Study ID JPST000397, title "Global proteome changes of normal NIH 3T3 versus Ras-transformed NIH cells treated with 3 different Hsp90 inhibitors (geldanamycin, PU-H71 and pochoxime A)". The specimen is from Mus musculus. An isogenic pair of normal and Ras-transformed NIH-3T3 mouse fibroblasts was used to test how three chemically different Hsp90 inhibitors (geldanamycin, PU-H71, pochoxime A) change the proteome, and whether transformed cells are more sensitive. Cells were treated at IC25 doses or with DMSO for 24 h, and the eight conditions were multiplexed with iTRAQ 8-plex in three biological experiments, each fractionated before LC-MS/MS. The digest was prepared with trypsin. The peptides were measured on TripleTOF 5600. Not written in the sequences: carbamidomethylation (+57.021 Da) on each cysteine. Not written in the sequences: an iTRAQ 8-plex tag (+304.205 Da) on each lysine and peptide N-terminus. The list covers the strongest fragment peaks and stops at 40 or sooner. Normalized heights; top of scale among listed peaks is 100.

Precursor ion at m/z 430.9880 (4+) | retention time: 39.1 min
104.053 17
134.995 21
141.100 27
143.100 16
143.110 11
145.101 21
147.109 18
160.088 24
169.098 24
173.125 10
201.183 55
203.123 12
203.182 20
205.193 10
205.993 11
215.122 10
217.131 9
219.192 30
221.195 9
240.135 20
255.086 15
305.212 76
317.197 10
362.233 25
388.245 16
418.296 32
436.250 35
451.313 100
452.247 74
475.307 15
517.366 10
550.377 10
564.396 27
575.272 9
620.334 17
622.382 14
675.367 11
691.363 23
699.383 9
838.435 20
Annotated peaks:
451.313  y1
564.396  y2
452.247  b1
620.334  b3
691.363  b4
838.435  b5
104.053  Imm-M
305.212  intact tag
Best match: M(+15.99)PAAFMGMLK
Confidence: confident
Formula: C63[13C]14H129N17[15N]2O18S3
Monoisotopic mass: 1719.9336 Da
Error: -6.2 ppm
Explained intensity: 38%
Backbone bonds with an ion: 6 of 9
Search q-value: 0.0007
Species: Mus musculus